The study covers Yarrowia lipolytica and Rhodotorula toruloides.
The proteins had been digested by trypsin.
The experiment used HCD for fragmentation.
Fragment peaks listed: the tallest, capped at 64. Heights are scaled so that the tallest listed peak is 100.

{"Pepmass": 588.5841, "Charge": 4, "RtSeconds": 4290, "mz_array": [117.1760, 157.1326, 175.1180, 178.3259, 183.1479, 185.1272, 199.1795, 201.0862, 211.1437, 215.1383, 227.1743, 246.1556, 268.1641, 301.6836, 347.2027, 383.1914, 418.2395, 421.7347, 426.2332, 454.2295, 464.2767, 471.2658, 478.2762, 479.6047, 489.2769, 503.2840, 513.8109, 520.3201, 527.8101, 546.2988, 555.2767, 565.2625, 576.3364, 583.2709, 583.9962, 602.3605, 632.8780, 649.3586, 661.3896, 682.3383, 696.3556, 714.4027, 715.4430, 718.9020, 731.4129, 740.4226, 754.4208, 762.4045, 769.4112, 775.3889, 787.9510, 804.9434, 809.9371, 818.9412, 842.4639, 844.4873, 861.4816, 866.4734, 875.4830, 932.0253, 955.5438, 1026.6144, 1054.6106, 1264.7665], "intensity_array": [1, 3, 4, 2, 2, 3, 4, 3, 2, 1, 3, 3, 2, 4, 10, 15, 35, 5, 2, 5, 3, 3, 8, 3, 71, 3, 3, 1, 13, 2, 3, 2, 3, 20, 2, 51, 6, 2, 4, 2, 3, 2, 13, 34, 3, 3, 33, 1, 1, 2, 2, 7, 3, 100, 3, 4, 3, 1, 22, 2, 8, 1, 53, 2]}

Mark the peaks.
175.1180 [y1+ +R], 246.1556 [y2+ +A], 347.2027 [y3+ +T], 418.2395 [y4+ +A], 489.2769 [y5+ +A], 602.3605 [y6+ +L], 301.6836 [y6++], 715.4430 [y7+ +I], 844.4873 [y8+ +E], 649.3586 [y13++], 520.3201 [b5+], 714.4027 [b7+ +GH], 842.4639 [b8+ +Q], 421.7347 [b8++], 955.5438 [b9+ +I], 478.2762 [b9++], 1054.6106 [b10+ +V], 527.8101 [b10++], 576.3364 [b11++ +P], 632.8780 [b12++ +L], 661.3896 [b13++ +G], 718.9020 [b14++ +D], 479.6047 [b14+++], 754.4208 [b15++ +A], 503.2840 [b15+++], 818.9412 [b16++ +E], 546.2988 [b16+++], 875.4830 [b17++ +I], 583.9962 [b17+++], 932.0253 [b18++ +L], 471.2658 [y5-H2O+], 809.9371 [b16-H2O++], 866.4734 [b17-H2O++], 1026.6144 [a10+], 157.1326 [internal-LA-CO], 183.1479 [internal-PL-CO], 185.1272 [internal-LA], 199.1795 [internal-IL-CO], 201.0862 [internal-AE], 211.1437 [internal-PL], 227.1743 [internal-IL], 268.1641 [internal-PLG], 383.1914 [internal-PLGD], 454.2295 [internal-PLGDA], 583.2709 [internal-PLGDAE]

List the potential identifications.
IGVIHGHQIVPLGDAEILAATAR 0.99

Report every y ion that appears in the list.
y1, y2, y3, y4, y5, y6, y7, y8 and y13.

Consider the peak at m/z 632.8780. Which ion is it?
The peak at m/z 632.8780 is assigned to b12++, which represents the first 12 residues (IGVIHGHQIVPL), charge 2+.